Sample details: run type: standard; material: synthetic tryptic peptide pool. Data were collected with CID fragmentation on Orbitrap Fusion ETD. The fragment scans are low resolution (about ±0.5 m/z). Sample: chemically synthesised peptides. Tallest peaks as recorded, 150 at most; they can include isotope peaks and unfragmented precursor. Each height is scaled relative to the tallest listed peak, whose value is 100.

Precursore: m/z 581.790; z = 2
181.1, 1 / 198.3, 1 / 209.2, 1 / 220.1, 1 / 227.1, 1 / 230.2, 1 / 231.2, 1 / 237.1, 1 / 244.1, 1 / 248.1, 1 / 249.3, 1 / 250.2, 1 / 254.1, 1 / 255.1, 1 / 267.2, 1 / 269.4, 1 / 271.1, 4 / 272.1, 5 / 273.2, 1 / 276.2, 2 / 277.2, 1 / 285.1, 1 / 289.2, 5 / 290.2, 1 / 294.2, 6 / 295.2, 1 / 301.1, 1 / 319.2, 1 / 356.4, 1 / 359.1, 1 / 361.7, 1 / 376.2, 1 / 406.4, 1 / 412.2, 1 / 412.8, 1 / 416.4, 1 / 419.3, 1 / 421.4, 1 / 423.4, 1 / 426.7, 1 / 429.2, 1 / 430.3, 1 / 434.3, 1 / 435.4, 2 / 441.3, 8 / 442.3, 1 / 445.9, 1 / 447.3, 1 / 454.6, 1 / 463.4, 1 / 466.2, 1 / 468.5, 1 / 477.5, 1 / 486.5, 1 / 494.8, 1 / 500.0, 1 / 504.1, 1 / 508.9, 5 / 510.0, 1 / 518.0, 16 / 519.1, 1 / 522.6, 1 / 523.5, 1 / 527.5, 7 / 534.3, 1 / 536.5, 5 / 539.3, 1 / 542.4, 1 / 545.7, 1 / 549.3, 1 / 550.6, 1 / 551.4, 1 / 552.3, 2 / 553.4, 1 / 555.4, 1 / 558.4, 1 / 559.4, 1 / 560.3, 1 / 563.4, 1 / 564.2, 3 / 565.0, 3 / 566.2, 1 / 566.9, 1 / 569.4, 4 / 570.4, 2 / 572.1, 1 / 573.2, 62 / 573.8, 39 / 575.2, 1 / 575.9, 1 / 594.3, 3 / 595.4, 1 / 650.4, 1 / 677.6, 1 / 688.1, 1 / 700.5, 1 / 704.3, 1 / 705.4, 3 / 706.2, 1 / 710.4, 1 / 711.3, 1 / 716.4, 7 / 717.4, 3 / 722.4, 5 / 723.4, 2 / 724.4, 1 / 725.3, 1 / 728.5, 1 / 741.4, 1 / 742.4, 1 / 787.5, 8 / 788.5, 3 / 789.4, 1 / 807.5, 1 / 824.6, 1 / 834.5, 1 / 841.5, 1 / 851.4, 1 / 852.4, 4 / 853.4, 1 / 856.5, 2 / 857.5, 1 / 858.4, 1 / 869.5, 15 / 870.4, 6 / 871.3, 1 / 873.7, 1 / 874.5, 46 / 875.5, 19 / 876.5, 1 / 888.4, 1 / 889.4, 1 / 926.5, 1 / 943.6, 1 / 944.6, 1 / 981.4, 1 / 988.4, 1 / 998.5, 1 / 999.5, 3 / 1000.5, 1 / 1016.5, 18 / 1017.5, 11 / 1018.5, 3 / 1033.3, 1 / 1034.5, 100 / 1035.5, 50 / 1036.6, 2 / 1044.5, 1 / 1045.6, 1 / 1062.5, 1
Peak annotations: [(294.2, "y2 +FK"), (441.3, "y3 +F"), (569.4, "y4 +Q"), (716.4, "y5 +F"), (787.5, "y6 +A"), (874.5, "y7 +S"), (1034.5, "y8 +C[+57.0215]"), (518.0, "y8^2"), (289.2, "b2 +KC[+57.0215]"), (594.3, "b5 +SAF"), (722.4, "b6 +Q"), (869.5, "b7 +F"), (1016.5, "b8 +F"), (276.2, "y2-18"), (271.1, "b2-18"), (272.1, "b2-17"), (705.4, "b6-17"), (852.4, "b7-17"), (999.5, "b8-17"), (573.2, "prec-18^2"), (442.3, "y3 M+1"), (570.4, "y4 M+1"), (595.4, "b5 M+1"), (706.2, "b6-17 M+1"), (717.4, "y5 M+1"), (723.4, "b6 M+1"), (788.5, "y6 M+1"), (853.4, "b7-17 M+1"), (870.4, "b7 M+1"), (875.5, "y7 M+1"), (1000.5, "b8-17 M+1"), (1035.5, "y8 M+1")]
Interpretation: KC[+57.0215]SAFQFFK
Confidence: 0.99
Mods: carbamidomethylation on C2
Calculated mass: 1161.5641 Da
Explained intensity: 73%
Cleavages seen: 8 of 8
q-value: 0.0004
Measured neutral mass: 1161.565 Da
Residues the ladder does not order: none